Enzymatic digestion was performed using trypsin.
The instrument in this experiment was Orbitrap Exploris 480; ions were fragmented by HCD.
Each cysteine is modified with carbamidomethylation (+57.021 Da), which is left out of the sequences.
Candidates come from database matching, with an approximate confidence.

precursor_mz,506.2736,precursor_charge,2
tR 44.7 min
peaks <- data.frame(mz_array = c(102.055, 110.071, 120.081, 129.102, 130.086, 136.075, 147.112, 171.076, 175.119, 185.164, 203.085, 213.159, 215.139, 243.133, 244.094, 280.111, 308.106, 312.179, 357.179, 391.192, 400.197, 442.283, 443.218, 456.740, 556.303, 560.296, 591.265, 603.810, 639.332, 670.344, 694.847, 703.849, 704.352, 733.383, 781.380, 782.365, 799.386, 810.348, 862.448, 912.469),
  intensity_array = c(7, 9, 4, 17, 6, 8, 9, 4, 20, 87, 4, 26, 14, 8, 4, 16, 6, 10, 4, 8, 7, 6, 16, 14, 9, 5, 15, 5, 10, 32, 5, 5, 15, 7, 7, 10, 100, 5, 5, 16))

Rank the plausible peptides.
- VIENLMHR: 99%

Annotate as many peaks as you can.
m/z 175.119: y1 +R
m/z 312.179: y2 +H
m/z 443.218: y3 +M
m/z 556.303: y4 +L
m/z 670.344: y5 +N
m/z 799.386: y6 +E
m/z 400.197: y6 2+
m/z 912.469: y7 +I
m/z 456.740: y7 2+
m/z 213.159: b2 +VI
m/z 781.380: y6-H2O
m/z 782.365: y6-NH3
m/z 391.192: y6-H2O 2+
m/z 185.164: a2
m/z 215.139: int IE-CO
m/z 243.133: int IE
m/z 244.094: int EN
m/z 357.179: int IEN
m/z 102.055: immonium E
m/z 110.071: immonium H

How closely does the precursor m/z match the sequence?
The m/z calculates to 506.2738, so the error is -0.5 ppm.

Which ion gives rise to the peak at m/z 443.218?
m/z 443.218, ion y3, the last 3 residues (MHR), charge 1+.

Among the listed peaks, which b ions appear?
b2.